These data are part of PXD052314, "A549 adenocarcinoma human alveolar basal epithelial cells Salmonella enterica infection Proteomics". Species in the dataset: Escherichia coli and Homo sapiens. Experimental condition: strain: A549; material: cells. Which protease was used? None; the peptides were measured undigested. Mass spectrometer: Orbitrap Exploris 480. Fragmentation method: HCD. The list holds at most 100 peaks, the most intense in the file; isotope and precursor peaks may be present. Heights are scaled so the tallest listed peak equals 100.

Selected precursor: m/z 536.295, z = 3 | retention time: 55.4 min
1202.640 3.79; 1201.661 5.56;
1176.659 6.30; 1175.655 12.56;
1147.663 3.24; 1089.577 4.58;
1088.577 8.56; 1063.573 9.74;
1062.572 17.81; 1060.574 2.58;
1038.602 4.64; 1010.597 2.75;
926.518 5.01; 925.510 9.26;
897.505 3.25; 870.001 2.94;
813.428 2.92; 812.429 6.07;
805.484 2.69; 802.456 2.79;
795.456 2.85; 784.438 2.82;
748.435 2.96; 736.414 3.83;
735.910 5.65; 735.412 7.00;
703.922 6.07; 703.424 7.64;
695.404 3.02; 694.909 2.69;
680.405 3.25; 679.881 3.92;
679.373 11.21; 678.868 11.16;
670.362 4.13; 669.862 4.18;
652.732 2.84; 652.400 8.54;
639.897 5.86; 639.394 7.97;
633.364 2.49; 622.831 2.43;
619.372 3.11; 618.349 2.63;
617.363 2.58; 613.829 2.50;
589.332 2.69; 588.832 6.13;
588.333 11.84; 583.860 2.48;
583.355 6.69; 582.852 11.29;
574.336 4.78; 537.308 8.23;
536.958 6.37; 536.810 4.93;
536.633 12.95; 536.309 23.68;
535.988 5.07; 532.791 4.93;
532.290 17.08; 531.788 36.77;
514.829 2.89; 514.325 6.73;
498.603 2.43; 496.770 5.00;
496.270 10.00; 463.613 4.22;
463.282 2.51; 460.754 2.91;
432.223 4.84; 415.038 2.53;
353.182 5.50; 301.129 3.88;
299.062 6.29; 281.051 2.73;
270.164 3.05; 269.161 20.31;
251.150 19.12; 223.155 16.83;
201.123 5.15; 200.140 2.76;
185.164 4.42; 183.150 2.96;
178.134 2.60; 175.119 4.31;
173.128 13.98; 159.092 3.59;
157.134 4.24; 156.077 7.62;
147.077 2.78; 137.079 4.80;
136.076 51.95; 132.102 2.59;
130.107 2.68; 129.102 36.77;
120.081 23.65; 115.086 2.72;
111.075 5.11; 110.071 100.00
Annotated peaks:
ion	m/z
y1 +L	132.102
y2 +H	269.161
y3 +Y	432.223
y12 2+	678.868
y13 2+ +L	735.412
b2 +HL	251.150
b8 2+	460.754
b9 2+ +A	496.270
b10 +A	1062.572
b10 2+	531.788
b11 +I	1175.655
b11 2+	588.333
b12 2+ +Y	669.862
a2	223.155
a11	1147.663
int(YH)	301.129
imm. H	110.071
imm. Y	136.076
imm. H iso1	111.075
imm. Y iso1	137.079
y2 iso1	270.164
b9 2+ iso1	496.770
b10 2+ iso1	532.290
b10 2+ iso2	532.791
b11 2+ iso1	588.832
b11 2+ iso2	589.332
b12 2+ iso1	670.362
y12 2+ iso1	679.373
y12 2+ iso2	679.881
y13 2+ iso1	735.910
y13 2+ iso2	736.414
b10 iso1	1063.573
b11 iso1	1176.659
Plausible peptides:
1) HLIAREAEAAIYHL - near certain
Mods: none; Elemental formula: C73H115N21O20; Bond coverage: 8 of 13; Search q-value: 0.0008; Protein match: Pyruvate kinase PKM (PKM, P14618); Protein's organism: Homo sapiens; Observed mass: 1605.863 Da